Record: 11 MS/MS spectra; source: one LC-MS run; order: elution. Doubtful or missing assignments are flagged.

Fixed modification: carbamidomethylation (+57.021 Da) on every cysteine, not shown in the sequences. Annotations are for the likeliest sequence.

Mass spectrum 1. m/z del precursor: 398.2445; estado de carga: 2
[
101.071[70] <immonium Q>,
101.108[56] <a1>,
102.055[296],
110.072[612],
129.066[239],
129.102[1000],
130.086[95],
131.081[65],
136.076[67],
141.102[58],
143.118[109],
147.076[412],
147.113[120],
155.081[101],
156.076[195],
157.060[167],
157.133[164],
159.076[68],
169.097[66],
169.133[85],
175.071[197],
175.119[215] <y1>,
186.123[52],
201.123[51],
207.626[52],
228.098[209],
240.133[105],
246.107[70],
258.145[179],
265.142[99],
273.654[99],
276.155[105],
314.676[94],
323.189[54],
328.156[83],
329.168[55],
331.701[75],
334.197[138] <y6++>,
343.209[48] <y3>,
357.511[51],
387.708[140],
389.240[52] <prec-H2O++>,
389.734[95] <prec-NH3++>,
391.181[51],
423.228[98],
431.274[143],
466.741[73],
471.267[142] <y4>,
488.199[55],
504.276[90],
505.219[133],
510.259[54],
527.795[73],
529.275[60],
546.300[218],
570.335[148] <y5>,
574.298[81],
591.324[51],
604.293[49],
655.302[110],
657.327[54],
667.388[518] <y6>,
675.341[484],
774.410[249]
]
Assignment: KPVQAPR, 0.90
PTMs: none
Precursor error: -2.3 ppm
Intensity explained: 16%
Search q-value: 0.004
Observed mass: 794.474 Da
Stretches of unproven order: A5-P6

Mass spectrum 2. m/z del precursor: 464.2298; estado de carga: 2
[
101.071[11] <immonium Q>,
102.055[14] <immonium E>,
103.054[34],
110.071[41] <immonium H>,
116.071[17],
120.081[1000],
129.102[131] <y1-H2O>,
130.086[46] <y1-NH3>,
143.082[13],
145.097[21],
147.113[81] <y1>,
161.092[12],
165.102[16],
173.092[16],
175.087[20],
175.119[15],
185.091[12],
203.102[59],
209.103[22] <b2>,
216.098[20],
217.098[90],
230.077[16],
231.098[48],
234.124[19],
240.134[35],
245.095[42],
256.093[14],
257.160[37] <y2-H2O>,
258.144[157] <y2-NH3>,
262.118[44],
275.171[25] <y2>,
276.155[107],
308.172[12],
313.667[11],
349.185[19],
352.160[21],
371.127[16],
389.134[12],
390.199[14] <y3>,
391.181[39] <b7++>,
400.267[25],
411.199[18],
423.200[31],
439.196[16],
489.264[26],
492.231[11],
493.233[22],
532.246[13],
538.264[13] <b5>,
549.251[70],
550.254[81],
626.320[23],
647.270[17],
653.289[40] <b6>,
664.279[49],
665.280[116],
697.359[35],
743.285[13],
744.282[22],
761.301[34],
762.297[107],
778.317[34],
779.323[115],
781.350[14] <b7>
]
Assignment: AHLSEDQK, 0.40 or none of these, 0.60
Observed mass: 926.445 Da

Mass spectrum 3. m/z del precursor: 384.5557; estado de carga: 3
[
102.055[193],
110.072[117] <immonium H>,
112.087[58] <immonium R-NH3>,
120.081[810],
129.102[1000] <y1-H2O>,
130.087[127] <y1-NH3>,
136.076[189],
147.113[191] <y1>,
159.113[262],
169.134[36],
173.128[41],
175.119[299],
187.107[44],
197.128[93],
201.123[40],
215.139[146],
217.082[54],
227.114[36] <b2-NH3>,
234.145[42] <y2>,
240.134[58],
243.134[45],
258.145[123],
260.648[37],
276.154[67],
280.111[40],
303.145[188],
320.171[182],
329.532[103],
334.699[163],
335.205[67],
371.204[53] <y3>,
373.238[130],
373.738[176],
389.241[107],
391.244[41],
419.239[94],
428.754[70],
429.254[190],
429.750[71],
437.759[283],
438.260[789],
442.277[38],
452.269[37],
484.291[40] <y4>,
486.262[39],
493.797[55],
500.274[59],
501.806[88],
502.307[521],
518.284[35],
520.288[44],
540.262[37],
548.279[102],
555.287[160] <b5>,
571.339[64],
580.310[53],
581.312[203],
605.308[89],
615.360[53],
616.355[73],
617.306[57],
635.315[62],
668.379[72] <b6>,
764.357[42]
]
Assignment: SRPVDILHSK, 0.90
PTMs: none
Precursor error: -0.5 ppm
Intensity explained: 21%
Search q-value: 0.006
Observed mass: 1150.645 Da
Stretches of unproven order: S1-D5

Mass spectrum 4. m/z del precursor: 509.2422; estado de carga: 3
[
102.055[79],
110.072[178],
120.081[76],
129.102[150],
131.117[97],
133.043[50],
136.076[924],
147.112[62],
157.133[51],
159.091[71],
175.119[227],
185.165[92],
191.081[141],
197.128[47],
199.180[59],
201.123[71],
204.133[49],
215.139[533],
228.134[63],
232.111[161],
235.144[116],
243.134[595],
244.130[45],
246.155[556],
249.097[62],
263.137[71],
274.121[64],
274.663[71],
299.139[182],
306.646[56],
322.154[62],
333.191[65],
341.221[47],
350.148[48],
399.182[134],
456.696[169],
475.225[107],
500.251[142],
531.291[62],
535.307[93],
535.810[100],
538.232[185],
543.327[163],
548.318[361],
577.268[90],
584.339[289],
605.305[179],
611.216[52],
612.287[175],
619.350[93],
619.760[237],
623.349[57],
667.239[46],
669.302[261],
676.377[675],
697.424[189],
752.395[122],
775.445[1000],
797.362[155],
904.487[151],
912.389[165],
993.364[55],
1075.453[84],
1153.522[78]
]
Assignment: unknown
Observed mass: 1524.705 Da
Some peaks fit a peptide that may have been co-isolated: DKLVGAIVYYDGQHNDAR (4+), giving y1 175.119, b2 244.130, y2 246.155, y4 475.225, b6 584.339, y5 612.287, b7 697.424, y7 797.362, y8 912.389, y9 1075.453

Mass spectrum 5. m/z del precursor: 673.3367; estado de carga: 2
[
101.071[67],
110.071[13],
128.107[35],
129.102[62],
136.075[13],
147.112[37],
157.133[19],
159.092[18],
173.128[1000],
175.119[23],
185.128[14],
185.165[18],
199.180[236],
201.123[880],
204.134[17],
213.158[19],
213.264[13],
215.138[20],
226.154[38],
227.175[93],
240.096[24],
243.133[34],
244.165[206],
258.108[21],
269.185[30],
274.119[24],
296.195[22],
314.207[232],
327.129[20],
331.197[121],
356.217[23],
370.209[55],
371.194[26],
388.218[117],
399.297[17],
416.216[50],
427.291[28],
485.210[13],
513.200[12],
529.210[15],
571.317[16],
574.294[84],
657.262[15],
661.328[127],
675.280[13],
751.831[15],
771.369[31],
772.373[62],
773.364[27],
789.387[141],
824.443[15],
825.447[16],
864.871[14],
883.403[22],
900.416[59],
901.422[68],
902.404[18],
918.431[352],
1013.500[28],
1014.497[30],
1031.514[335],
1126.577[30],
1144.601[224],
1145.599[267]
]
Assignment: none found
Observed mass: 1344.659 Da
Some peaks fit a peptide that may have been co-isolated: TVIIEQSWGSPK (2+), giving y1 147.112, b2 201.123, y2 244.165, b3 314.207, y3 331.197, y4 388.218, b4 427.291, y5 574.294, y6 661.328, y7 789.387, y8 918.431, y9 1031.514, y10 1144.601

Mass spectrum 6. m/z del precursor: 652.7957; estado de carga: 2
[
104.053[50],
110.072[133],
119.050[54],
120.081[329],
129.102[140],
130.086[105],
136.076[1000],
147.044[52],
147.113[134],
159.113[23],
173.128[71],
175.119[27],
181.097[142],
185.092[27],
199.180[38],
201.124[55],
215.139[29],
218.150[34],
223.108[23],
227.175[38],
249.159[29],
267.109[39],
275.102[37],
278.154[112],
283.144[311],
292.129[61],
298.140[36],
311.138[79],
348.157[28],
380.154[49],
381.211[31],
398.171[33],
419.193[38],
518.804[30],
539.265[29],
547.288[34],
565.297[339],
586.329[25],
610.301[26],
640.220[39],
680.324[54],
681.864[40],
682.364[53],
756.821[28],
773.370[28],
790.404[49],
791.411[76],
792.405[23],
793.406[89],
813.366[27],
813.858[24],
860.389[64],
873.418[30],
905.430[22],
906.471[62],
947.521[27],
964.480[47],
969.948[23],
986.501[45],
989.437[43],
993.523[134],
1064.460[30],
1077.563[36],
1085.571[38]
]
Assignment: no confident match
Observed mass: 1303.577 Da

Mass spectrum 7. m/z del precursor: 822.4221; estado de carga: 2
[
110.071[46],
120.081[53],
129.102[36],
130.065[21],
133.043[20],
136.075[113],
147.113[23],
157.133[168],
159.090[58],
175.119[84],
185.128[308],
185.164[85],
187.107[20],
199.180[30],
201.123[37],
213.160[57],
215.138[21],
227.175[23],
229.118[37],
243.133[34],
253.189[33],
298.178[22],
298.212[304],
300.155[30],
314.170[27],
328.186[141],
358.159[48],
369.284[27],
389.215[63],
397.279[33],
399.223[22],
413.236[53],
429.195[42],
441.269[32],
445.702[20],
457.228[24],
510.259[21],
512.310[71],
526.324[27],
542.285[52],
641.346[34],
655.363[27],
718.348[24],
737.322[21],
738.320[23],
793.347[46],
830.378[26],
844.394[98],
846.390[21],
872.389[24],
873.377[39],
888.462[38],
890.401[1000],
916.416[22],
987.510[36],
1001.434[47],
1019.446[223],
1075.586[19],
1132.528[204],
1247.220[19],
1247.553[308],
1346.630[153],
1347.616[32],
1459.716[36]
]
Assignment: unknown
Observed mass: 1642.830 Da

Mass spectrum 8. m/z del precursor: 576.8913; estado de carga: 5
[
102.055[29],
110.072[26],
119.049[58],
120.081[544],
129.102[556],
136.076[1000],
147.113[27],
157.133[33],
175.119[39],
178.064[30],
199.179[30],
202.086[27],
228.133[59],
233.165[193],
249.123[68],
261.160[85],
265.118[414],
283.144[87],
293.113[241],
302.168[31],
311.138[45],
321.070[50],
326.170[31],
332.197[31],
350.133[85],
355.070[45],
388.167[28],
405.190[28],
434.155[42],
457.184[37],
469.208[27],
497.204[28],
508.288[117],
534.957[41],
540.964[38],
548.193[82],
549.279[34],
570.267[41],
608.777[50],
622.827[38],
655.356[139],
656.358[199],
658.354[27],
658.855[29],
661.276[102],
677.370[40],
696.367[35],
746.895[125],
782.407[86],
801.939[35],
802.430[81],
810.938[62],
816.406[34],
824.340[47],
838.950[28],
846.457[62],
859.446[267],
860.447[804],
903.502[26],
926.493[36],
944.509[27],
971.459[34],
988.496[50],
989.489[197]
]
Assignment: no peptide assigned
Observed mass: 2879.420 Da

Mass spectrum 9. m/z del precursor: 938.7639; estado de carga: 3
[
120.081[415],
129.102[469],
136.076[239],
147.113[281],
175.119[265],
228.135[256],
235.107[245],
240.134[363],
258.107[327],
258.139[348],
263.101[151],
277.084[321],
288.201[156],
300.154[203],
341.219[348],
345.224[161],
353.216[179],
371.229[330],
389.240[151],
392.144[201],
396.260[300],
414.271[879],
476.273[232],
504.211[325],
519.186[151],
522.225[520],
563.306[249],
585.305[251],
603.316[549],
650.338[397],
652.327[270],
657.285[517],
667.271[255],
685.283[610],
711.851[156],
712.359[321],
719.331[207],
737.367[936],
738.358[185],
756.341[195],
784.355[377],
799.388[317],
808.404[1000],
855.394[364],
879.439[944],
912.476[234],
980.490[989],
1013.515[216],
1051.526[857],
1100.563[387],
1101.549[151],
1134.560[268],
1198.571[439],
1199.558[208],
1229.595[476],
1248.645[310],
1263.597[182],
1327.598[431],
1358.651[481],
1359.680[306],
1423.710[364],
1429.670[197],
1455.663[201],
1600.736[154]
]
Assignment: no confident match
Observed mass: 2813.270 Da
Some peaks fit a peptide that may have been co-isolated: M[+15.9949]EGNAEESTLFCFAVR (2+), giving y1 175.119, b2 277.084, y3 345.224, b5 519.186, y5 652.327, y6 799.388, y7 912.476, y9 1100.563, y10 1229.595, y12 1429.670, y14 1600.736

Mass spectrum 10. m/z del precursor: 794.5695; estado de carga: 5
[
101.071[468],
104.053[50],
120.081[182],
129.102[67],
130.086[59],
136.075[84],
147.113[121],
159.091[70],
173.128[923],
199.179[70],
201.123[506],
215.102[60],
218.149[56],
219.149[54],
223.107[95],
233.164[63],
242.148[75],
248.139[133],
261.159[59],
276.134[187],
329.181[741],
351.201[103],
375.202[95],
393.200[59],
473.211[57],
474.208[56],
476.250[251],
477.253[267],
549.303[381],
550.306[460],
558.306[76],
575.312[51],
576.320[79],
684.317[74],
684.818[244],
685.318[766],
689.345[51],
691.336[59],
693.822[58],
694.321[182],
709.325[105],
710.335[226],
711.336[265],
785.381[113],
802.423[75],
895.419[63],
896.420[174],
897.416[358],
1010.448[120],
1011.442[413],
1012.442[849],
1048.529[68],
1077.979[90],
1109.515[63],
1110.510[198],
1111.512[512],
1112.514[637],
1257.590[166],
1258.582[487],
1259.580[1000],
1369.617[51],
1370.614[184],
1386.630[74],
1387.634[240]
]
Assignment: none found
Observed mass: 3967.811 Da

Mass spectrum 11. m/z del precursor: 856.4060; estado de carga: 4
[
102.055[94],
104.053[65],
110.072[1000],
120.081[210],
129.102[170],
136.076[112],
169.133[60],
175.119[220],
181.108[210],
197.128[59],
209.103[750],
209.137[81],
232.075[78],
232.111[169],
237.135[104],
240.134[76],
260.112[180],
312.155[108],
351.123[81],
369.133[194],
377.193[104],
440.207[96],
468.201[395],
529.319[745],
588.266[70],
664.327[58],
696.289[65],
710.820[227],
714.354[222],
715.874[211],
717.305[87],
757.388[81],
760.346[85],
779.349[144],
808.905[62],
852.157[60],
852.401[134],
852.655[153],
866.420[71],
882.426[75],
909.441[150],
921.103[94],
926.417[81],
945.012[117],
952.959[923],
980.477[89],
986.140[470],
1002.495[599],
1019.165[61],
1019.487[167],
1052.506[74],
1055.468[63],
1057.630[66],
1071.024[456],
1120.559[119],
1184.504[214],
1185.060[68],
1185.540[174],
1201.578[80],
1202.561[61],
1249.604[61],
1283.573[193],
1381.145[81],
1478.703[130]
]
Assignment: no peptide assigned
Observed mass: 3421.595 Da

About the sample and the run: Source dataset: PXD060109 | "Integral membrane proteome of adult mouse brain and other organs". Species: Mus musculus. Sample details: genotype: wild type; material: forebrain; extract: integral membrane fraction (carbonate-extracted); time: adult. Protein digestion was performed with trypsin.